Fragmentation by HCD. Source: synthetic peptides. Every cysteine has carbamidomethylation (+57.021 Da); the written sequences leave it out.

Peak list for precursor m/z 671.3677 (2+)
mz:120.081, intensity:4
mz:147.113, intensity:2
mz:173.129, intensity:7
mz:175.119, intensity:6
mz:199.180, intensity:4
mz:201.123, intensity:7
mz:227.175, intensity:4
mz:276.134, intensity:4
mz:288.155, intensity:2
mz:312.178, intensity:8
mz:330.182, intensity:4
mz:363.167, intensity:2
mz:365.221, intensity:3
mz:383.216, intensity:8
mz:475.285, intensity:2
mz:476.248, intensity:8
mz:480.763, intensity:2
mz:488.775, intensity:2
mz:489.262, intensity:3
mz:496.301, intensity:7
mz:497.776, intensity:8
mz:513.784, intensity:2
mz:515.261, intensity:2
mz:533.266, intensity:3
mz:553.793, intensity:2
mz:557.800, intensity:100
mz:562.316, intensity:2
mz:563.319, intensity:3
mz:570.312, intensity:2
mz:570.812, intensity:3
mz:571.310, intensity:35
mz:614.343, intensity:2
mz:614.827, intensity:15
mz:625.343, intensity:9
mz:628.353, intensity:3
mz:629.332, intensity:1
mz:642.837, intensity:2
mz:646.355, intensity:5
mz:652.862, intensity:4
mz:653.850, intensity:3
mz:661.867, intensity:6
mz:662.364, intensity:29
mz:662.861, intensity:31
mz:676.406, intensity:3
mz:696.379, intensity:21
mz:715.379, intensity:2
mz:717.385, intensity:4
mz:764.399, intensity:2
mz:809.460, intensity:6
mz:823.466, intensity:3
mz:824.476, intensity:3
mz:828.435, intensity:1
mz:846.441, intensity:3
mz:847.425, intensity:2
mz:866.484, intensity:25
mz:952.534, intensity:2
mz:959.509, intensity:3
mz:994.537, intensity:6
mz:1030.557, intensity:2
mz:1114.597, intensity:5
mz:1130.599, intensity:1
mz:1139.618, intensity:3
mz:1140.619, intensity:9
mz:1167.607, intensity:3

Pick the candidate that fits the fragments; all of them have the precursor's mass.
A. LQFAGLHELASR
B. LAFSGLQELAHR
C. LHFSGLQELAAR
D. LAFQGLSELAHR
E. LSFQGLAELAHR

E.

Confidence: high, 99%
Fragment matches: {"immonium F": 120.081, "a2+": 173.129, "y1+": 175.119, "b2+": 201.123, "int. FQ": 276.134, "y2+": 312.178, "b3-H2O+": 330.182, "int. SFQ": 363.167, "y3+": 383.216, "b4+": 476.248, "y9-H2O++": 488.775, "y9-NH3++": 489.262, "y4+": 496.301, "y9++": 497.776, "b5-H2O+": 515.261, "b5+": 533.266, "y10++": 571.310, "y11++": 614.827, "y5+": 625.343, "b6-H2O+": 628.353, "b6-NH3+": 629.332, "b6+": 646.355, "parent-H2O++": 662.364, "parent-NH3++": 662.861, "y6+": 696.379, "b7+": 717.385, "y7+": 809.460, "b8-H2O+": 828.435, "b8+": 846.441, "y8+": 866.484, "b9+": 959.509, "y9+": 994.537, "b10+": 1030.557, "a11+": 1139.618, "b11+": 1167.607}